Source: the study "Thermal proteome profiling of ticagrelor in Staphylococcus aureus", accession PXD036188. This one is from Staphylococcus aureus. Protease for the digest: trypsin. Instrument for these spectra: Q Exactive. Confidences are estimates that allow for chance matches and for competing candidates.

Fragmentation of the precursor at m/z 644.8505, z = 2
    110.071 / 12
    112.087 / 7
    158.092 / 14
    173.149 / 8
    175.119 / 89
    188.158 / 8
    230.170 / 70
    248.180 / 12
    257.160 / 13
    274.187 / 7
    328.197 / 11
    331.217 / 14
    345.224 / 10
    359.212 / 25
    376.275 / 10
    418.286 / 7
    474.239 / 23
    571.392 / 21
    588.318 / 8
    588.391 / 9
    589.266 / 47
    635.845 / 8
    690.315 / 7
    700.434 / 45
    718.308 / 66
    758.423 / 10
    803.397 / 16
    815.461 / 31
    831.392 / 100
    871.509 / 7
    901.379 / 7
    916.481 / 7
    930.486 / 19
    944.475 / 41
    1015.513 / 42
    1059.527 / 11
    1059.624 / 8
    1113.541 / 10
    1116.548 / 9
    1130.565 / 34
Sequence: (+229.16)-EDDELIAVR
Estimated confidence: confident, 99%
Molecular formula: C52[13C]4H94N13[15N]O20 | Mass error: -0.7 ppm | Explained intensity: 81% | Bonds covered: 8 of 8 | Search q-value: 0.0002 | Measured neutral mass: 1287.686 Da | Stretches of unproven order: none
Marked peaks:
  175.12 y1
  274.19 y2
  345.22 y3
  571.39 y5
  700.43 y6
  815.46 y7
  930.49 y8
  359.21 b1
  474.24 b2
  589.27 b3
  718.31 b4
  831.39 b5
  944.48 b6
  1015.51 b7
  158.09 y1-NH3
  257.16 y2-NH3
  328.20 y3-NH3
  331.22 a1
  690.32 a4
  803.40 a5
  916.48 a6
  635.85 precursor-H2O^2+
  112.09 imm(R-NH3)
  230.17 intact tag